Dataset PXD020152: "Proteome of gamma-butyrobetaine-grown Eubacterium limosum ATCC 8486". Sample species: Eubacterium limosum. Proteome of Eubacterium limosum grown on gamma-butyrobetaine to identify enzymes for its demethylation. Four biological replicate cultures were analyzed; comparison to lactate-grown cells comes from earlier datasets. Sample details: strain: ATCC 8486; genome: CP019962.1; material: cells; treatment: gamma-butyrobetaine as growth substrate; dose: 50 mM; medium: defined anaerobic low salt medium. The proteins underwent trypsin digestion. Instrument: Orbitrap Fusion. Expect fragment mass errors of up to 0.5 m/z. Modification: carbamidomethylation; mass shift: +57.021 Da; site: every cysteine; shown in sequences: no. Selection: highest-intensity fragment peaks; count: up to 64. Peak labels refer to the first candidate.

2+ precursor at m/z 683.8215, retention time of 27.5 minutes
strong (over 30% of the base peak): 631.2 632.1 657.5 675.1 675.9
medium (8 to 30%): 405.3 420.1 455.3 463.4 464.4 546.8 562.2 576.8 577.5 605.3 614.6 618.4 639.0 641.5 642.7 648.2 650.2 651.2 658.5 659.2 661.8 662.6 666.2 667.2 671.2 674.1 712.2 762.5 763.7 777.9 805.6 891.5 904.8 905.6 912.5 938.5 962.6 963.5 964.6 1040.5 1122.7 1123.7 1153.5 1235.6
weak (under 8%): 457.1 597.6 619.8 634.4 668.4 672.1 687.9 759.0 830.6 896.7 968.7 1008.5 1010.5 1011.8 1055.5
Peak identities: {"463.4": "y4", "762.5": "y7 +SLV", "891.5": "y8 +E", "962.6": "y9 +A", "1122.7": "y10 +C", "1235.6": "y11 +L", "618.4": "y11^2", "405.3": "b3 +MLC", "605.3": "b5 +AE", "805.6": "b7 +SL", "562.2": "y5 or y10^2", "675.1": "parent-H2O^2", "963.5": "y9+i", "1123.7": "y10+i"}
Sequence: MLCAESLVDSNK
Certainty: 0.99
Modifications: only the fixed ones
Elemental formula: C55H95N15O21S2
Theoretical neutral mass: 1365.6268 Da
Precursor mass error: +1.2 ppm
Bond coverage: 7 of 11
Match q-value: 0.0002
Precursor neutral mass: 1365.628 Da